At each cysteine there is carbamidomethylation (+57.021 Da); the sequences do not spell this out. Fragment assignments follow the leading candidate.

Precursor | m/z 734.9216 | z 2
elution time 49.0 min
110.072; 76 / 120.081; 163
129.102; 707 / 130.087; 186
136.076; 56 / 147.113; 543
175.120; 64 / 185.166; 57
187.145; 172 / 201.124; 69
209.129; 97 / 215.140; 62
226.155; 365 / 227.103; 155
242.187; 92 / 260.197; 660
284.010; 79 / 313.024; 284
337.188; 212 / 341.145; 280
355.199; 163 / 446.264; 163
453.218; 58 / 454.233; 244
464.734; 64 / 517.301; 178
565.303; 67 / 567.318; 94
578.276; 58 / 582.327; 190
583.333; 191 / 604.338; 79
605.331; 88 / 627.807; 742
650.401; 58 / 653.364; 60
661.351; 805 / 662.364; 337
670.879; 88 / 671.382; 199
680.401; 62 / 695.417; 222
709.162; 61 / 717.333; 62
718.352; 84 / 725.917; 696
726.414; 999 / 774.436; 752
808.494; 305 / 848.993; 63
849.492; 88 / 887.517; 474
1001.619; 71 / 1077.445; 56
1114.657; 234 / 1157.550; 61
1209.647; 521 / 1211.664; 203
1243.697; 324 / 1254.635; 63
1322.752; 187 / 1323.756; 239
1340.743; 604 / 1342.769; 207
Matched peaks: precursor-NH3²⁺ at 726.41, y7 at 661.35, y8 at 774.44, y1-H2O at 129.10, precursor-H2O²⁺ at 725.92, y2 at 260.20, y13 at 1340.74, y1 at 147.11, b12 at 1209.65, y9 at 887.52, b2 at 226.16, y13-NH3²⁺ at 662.36, y12 at 1243.70, b7 at 808.49, int(PEN) at 341.15, int(PENL) at 454.23, b13 13C at 1323.76, y11 at 1114.66, b6 at 695.42, b3-H2O at 337.19, b5 at 582.33, b13 at 1322.75, y1-NH3 at 130.09, y5 at 517.30, y4 at 446.26, b3 at 355.20, int(PE) at 227.10, b2-NH3 at 209.13, int(PENLL) at 567.32, y2-H2O at 242.19, b12²⁺ at 605.33, y13²⁺ at 670.88, y6 at 604.34, b5-NH3 at 565.30, int(PENLLL) at 680.40, b13-NH3²⁺ at 653.36
Top hit: KPENLLLGSAGELK
P(correct): 99%
PTMs: none; Mass error: -0.7 ppm; Bonds covered: 11 of 13; Source protein: Aurora kinase A (AURKA, O14965); Residues: 258-271; Measured neutral mass: 1467.829 Da; Residues the ladder does not order: N4-L5, G11-E12

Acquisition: Sample: Homo sapiens. Fragmentation was done with HCD.